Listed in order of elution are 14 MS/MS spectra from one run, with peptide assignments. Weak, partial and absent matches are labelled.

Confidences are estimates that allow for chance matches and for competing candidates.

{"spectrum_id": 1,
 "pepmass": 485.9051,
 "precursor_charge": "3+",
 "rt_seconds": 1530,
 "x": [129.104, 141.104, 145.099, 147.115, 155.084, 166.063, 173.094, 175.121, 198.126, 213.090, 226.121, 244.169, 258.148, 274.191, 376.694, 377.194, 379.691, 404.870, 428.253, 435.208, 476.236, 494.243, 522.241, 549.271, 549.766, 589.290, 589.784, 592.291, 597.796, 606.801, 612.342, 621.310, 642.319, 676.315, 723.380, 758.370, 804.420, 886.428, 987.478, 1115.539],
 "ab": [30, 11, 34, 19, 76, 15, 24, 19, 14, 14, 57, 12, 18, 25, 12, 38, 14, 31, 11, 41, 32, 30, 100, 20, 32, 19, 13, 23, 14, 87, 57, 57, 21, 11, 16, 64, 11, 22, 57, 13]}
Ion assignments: 145.099 (a2); 155.084 (b2-H2O); 173.094 (b2); 175.121 (y1); 226.121 (b3-H2O); 379.691 (y6^2+); 404.870 (y10^3+); 435.208 (y3); 494.243 (y8^2+); 522.241 (y4); 549.271 (y9-H2O^2+); 549.766 (y9-NH3^2+); 592.291 (internal-PQTQH); 597.796 (y10-H2O^2+); 606.801 (y10^2+); 621.310 (y5); 642.319 (y11^2+); 758.370 (y6); 886.428 (y7); 987.478 (y8); 1115.539 (y9)
Rank 1: ATAPQTQHVSP(+15.99)M(+15.99)R
Match confidence: 0.75

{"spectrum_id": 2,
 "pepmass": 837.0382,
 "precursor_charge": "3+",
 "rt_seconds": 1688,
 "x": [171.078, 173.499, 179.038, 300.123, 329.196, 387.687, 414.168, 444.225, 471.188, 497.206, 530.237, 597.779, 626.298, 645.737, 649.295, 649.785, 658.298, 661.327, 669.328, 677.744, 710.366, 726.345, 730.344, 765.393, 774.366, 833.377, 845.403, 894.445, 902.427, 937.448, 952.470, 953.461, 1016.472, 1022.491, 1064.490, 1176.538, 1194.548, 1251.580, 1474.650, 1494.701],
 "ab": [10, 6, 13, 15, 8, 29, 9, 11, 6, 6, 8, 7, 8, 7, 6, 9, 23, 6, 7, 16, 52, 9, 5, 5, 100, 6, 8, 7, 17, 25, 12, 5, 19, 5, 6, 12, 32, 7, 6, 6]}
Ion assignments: 171.078 (internal-P(+15.99)G); 300.123 (internal-GEP(+15.99)); 329.196 (y3); 387.687 (y7^2+); 414.168 (internal-P(+15.99)GEN); 471.188 (internal-P(+15.99)GENG); 597.779 (b14^2+); 626.298 (y13-CH4SO^2+); 649.295 (y13-H2O^2+); 649.785 (y13-NH3^2+); 658.298 (y13^2+); 710.366 (y7-CH4SO); 774.366 (y7); 845.403 (y8); 902.427 (y9); 937.448 (b11); 952.470 (y10-CH4SO); 1016.472 (y10); 1176.538 (b14-H2O); 1194.548 (b14); 1251.580 (y13-CH4SO)
Rank 1: GDAGPAGPKGEP(+15.99)GSP(+15.99)GENGAP(+15.99)GQM(+15.99)GPR
Match confidence: 0.35

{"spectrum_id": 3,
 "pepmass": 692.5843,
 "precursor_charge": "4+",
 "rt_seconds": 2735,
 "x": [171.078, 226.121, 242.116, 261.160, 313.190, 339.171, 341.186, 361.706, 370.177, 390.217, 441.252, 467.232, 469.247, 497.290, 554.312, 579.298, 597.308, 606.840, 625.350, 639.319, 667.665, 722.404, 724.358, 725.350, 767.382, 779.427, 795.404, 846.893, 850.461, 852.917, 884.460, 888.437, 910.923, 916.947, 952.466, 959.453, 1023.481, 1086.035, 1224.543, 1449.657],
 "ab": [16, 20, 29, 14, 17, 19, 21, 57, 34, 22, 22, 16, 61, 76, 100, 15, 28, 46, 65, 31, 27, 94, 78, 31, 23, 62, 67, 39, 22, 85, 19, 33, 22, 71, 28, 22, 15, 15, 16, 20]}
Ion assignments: none made
Rank 1: unassigned

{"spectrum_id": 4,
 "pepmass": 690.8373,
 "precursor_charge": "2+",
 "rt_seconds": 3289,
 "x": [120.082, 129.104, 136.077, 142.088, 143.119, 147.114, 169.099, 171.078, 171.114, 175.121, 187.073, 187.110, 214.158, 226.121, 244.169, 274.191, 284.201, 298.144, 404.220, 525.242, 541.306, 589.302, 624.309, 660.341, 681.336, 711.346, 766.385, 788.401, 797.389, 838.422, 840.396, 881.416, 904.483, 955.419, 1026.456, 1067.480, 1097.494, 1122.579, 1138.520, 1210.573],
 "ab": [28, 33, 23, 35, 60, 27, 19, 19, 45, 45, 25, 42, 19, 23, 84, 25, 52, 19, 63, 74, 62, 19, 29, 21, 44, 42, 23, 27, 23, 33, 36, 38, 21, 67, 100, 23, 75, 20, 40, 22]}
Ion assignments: 129.104 (y1-H2O); 143.119 (a2); 147.114 (y1); 169.099 (internal-SV-H2O); 171.114 (b2); 187.073 (internal-AD); 187.110 (internal-SV); 284.201 (b3); 525.242 (y5); 541.306 (b6); 624.309 (y6); 711.346 (y7); 840.396 (y8); 955.419 (y9); 1026.456 (y10); 1097.494 (y11); 1210.573 (y12)
Rank 1: GILAADESVGSM(+31.99)AK
Match confidence: 0.85

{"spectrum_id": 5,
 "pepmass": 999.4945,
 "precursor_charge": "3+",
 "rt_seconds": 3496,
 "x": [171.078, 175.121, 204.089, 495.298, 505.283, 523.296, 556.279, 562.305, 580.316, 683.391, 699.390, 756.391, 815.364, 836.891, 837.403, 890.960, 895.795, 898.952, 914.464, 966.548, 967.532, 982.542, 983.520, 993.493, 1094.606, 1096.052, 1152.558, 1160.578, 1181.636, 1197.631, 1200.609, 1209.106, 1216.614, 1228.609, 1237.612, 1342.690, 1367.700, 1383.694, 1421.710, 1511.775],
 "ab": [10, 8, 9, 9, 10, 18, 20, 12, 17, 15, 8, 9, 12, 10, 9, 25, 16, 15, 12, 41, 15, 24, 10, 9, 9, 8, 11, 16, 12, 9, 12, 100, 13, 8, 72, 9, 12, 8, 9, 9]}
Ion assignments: 171.078 (internal-GP(+15.99)); 175.121 (y1); 495.298 (a6); 505.283 (b6-H2O); 523.296 (b6); 562.305 (b7-H2O); 580.316 (b7); 683.391 (y7); 890.960 (y19^2+); 914.464 (y30^3+); 966.548 (y10); 993.493 (p-H2O^3+); 1094.606 (y12); 1096.052 (y24^2+); 1152.558 (y25^2+); 1181.636 (y13); 1200.609 (y26-NH3^2+); 1209.106 (y26^2+); 1216.614 (b14); 1228.609 (y27-H2O^2+); 1237.612 (y27^2+); 1342.690 (y29^2+); 1367.700 (y15); 1421.710 (y31^2+)
Rank 1: GPTGPIGP(+15.99)P(+15.99)GPAGQP(+15.99)GDKGESGAP(+15.99)GLP(+15.99)GIAGPR
Match confidence: 0.20
Not ruled out: GPTGPIGPP(+15.99)GP(+15.99)AGQP(+15.99)GDKGESGAP(+15.99)GLP(+15.99)GIAGPR (0.10)
Same sequence; the site is what is uncertain.

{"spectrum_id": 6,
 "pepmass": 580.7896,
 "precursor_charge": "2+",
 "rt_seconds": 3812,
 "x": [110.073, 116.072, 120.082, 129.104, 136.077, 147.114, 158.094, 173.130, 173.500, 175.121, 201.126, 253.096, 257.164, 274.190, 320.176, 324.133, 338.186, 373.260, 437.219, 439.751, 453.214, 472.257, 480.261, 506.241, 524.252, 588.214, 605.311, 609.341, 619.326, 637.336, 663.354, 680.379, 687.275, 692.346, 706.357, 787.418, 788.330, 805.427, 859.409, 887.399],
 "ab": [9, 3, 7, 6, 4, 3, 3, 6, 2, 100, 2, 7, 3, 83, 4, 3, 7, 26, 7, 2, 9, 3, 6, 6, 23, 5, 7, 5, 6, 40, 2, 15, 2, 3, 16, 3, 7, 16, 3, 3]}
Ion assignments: 110.073 (imm(H)); 158.094 (y1-NH3); 173.130 (a2); 175.121 (y1); 201.126 (b2); 253.096 (internal-HD); 257.164 (y2-NH3); 274.190 (y2); 320.176 (b3-H2O); 324.133 (internal-HDA); 338.186 (b3); 373.260 (y3); 437.219 (internal-LHDA); 453.214 (b4); 506.241 (b5-H2O); 524.252 (b5); 609.341 (a6); 619.326 (b6-H2O); 637.336 (b6); 788.330 (b7); 859.409 (a8); 887.399 (b8)
Rank 1: SLHDALC(+47.98)VVR
Match confidence: 0.80

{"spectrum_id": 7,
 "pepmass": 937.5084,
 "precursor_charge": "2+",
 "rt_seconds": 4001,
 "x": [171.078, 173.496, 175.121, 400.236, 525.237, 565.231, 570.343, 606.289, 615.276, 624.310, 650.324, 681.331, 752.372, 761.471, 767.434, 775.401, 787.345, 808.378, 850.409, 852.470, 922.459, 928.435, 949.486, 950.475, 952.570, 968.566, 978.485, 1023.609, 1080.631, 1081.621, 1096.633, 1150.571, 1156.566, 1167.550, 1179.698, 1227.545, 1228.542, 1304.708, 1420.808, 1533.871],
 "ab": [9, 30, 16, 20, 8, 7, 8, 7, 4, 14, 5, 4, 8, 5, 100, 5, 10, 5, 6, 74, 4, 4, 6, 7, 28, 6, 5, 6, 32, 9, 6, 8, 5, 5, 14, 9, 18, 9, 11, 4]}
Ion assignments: 171.078 (internal-P(+15.99)G); 175.121 (y1); 400.236 (y3); 525.237 (internal-P(+15.99)GP(+15.99)P(+15.99)GA); 570.343 (y5); 624.310 (b7); 767.434 (y16^2+); 852.470 (y18^2+); 952.570 (y9); 1023.609 (y10); 1080.631 (y11); 1179.698 (y12); 1304.708 (b15); 1420.808 (y15); 1533.871 (y16)
Rank 1: GLP(+15.99)GP(+15.99)P(+15.99)GAVGAP(+15.99)GIVGIPQR
Match confidence: 0.75

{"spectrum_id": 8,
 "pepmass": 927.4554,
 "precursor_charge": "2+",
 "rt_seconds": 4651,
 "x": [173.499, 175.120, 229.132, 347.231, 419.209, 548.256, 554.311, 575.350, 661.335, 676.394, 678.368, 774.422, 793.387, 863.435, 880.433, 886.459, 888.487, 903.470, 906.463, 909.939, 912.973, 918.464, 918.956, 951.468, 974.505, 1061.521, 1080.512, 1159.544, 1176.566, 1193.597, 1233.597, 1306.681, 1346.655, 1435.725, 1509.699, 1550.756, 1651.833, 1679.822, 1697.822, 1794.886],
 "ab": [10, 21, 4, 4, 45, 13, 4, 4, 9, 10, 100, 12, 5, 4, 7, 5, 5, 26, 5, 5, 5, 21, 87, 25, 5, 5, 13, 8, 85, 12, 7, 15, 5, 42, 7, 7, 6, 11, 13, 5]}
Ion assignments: 175.120 (y1); 229.132 (y2-NH3); 419.209 (b3); 548.256 (b4); 661.335 (b5); 678.368 (y6); 774.422 (b6); 880.433 (y8); 903.470 (b7); 918.464 (p-H2O^2+); 918.956 (p-NH3^2+); 951.468 (y9); 974.505 (b8); 1080.512 (y10); 1159.544 (b10-NH3); 1176.566 (b10); 1193.597 (y11); 1233.597 (b11); 1306.681 (y12); 1435.725 (y13); 1509.699 (b13); 1550.756 (y14); 1679.822 (b15); 1697.822 (y15)
Rank 1: RFDEILEASDGIM(+31.99)VAR
Match confidence: 0.90

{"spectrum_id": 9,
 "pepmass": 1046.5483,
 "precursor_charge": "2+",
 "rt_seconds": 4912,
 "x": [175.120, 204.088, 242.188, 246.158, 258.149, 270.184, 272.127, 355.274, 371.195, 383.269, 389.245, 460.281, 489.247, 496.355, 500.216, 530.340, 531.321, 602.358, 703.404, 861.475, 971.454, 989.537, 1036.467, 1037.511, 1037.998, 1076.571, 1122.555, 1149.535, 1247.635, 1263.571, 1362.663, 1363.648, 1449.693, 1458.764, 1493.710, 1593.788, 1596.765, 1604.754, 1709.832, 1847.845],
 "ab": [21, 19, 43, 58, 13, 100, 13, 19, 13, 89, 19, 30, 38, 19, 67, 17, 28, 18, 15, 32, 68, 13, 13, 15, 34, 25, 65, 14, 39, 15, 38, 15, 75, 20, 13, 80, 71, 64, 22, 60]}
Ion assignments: 242.188 (a2); 258.149 (y2-H2O); 270.184 (b2); 355.274 (a3); 383.269 (b3); 389.245 (y3); 460.281 (y4); 496.355 (b4); 531.321 (y5); 602.358 (y6); 703.404 (y7); 861.475 (y9); 989.537 (y10); 1076.571 (y11); 1247.635 (y13); 1362.663 (y14); 1449.693 (y15); 1596.765 (y16)
Rank 1: (+27.99)-KLLLFSDGNSQGTTAAAIEK
Match confidence: 0.45
Not ruled out: K(+27.99)LLLFSDGNSQGTTAAAIEK (0.45)
Same sequence; the site is what is uncertain.

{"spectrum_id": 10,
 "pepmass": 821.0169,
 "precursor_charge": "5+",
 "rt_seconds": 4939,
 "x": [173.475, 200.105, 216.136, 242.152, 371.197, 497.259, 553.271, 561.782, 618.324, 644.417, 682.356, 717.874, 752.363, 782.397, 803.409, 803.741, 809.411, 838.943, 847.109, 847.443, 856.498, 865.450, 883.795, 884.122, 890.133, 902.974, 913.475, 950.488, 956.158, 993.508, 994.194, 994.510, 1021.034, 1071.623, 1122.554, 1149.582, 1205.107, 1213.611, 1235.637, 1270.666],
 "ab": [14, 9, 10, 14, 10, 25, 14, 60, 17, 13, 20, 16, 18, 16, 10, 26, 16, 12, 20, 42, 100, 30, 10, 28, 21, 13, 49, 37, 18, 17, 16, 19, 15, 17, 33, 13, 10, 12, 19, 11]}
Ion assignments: 200.105 (internal-QA); 216.136 (internal-SK); 242.152 (internal-IQ); 371.197 (internal-EIQ); 497.259 (b8^2+); 553.271 (b9-NH3^2+); 561.782 (b9^2+); 618.324 (b10^2+); 644.417 (y6); 682.356 (b11^2+); 717.874 (b12^2+); 752.363 (b6); 782.397 (y14^2+); 809.411 (y21^3+); 838.943 (y15^2+); 847.109 (y22^3+); 847.443 (b7-H2O); 856.498 (y8); 865.450 (b7); 902.974 (y16^2+); 913.475 (y24^3+); 956.158 (y25^3+); 993.508 (b8); 994.510 (b8 isotope); 1021.034 (y18^2+); 1071.623 (y10); 1122.554 (b9); 1149.582 (y20^2+); 1205.107 (y21-NH3^2+); 1213.611 (y21^2+); 1235.637 (b10)
Rank 1: KLHDEEIQELQAQIQEQHVQIDM(+31.99)DVSKPDLTAALR
Match confidence: 0.85

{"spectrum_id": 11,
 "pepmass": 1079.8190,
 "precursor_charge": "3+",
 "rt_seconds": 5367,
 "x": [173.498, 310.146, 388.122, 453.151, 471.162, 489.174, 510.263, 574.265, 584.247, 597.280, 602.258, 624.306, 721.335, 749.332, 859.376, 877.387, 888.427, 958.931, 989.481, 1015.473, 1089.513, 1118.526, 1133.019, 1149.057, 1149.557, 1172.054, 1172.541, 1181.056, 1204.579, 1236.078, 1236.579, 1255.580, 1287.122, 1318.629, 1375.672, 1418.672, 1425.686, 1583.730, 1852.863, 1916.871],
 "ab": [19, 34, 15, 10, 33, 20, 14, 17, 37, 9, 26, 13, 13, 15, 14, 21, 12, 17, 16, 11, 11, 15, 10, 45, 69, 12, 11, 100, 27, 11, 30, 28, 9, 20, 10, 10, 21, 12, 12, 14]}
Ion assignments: 310.146 (y2); 388.122 (b3); 471.162 (b4-H2O); 489.174 (b4); 510.263 (y4); 574.265 (a5); 584.247 (b5-H2O); 602.258 (b5); 624.306 (y5); 721.335 (a6); 749.332 (b6); 859.376 (b7-H2O); 877.387 (b7); 888.427 (y7); 958.931 (y17^2+); 989.481 (y8); 1015.473 (y18^2+); 1118.526 (y9); 1149.057 (y21-CH4SO^2+); 1149.557 (y21-CH4SO^2+ isotope); 1172.054 (y21-H2O^2+); 1172.541 (y21-NH3^2+); 1181.056 (y21^2+); 1236.078 (y22-H2O^2+); 1236.579 (y22-NH3^2+); 1255.580 (y10); 1318.629 (y23^2+); 1425.686 (y12); 1583.730 (y14); 1852.863 (y17-CH4SO); 1916.871 (y17)
Rank 1: C(+58.01)PETLFQPSFIGM(+15.99)ESAGIHETTYNSIM(+31.99)K
Match confidence: 0.40

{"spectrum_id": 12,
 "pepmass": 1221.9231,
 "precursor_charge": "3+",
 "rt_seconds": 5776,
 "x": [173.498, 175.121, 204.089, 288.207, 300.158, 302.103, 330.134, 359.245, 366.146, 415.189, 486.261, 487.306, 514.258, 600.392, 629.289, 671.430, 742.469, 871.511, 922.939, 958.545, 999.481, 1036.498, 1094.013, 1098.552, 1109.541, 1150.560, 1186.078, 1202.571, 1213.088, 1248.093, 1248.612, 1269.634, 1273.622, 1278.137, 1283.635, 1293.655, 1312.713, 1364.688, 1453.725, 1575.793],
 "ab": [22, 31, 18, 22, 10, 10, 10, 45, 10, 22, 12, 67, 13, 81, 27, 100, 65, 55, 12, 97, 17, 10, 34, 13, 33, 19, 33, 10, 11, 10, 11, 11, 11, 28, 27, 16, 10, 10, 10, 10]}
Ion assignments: 175.121 (y1); 288.207 (y2); 300.158 (b3); 302.103 (internal-ADD); 330.134 (internal-DDV); 359.245 (y3); 415.189 (b4); 486.261 (a5); 487.306 (y4); 514.258 (b5); 600.392 (y5); 629.289 (b6); 671.430 (y6); 742.469 (y7); 871.511 (y8); 922.939 (b17^2+); 958.545 (y9); 999.481 (b9); 1036.498 (b20^2+); 1094.013 (b21^2+); 1098.552 (b10); 1109.541 (y10); 1150.560 (b22^2+); 1186.078 (b23^2+); 1213.088 (b24-NH3^2+); 1269.634 (b25-NH3^2+); 1278.137 (b25^2+); 1283.635 (b12); 1293.655 (y12); 1364.688 (y13); 1575.793 (y15-NH3)
Rank 1: LADDVDLEQVANETHGHVGADLAALC(+47.98)SEAALQAIR
Match confidence: 0.90

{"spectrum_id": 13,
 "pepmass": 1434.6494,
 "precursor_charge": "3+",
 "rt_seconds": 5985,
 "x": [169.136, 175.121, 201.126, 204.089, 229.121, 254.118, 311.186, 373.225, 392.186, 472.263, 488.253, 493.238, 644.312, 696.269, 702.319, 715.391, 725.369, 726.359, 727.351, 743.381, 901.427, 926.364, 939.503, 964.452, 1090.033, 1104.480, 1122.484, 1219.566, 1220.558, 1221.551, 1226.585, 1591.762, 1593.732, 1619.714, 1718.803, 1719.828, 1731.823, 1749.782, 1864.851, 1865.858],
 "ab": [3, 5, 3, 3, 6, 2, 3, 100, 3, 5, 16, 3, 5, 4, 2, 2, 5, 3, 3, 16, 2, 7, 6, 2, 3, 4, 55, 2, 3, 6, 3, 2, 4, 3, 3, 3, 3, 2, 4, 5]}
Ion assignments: 175.121 (y1); 201.126 (a2); 229.121 (b2); 373.225 (y3); 392.186 (b3); 472.263 (internal-PFQV); 488.253 (y4); 493.238 (b4); 644.312 (internal-PSSPFQ); 696.269 (y6); 901.427 (b16-H2O^2+); 926.364 (y8); 1104.480 (y10-H2O); 1122.484 (y10); 1219.566 (b22^2+); 1221.551 (y11); 1593.732 (y14); 1619.714 (b14); 1718.803 (b15); 1749.782 (y16-H2O); 1864.851 (y17); 1865.858 (y17 isotope)
Rank 1: VEYTPYEEGLHSVDVTYDGSPVPSSPFQVPVTEGC(+47.98)DPTR
Match confidence: 0.40

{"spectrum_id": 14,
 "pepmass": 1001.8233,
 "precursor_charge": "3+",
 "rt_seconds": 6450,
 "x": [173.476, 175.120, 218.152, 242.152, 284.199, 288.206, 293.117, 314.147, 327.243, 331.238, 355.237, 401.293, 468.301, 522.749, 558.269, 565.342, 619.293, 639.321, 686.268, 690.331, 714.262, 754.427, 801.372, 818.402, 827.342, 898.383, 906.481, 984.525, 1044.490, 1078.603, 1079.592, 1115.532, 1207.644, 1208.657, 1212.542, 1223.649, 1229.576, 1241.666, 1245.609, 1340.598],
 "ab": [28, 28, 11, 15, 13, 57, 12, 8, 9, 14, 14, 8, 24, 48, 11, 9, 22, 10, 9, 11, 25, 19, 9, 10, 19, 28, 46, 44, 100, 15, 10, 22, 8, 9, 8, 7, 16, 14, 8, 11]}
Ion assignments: 218.152 (y2); 242.152 (internal-IQ); 284.199 (b3); 293.117 (internal-YE); 314.147 (internal-QNA); 327.243 (a4); 331.238 (y3); 355.237 (b4); 468.301 (y4); 522.749 (y9^2+); 558.269 (y10^2+); 565.342 (b6-NH3); 619.293 (y5); 690.331 (y6); 714.262 (internal-PEQAC(+47.98)H); 801.372 (y7-NH3); 818.402 (y7); 1044.490 (y9); 1078.603 (b10); 1115.532 (y10); 1212.542 (y11-NH3); 1223.649 (b11-H2O); 1229.576 (y11); 1241.666 (b11); 1340.598 (y12-NH3)
Rank 1: LGLALNYSVFYYEIQNAPEQAC(+47.98)HLAK
Match confidence: 0.40

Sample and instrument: The sample analysed here came from Sus scrofa. The study compares the proteomes of decellularized extracellular matrix (dECM) biomaterials from two porcine tissue sources. Native vocal fold tissue, vocal fold dECM, and a commercial small intestinal submucosa dECM were each analysed in six runs. Sample details: material: small intestinal submucosa; treatment: decellularized (commercial). Proteins were subjected to digestion with trypsin. Analysis was carried out on Orbitrap Fusion.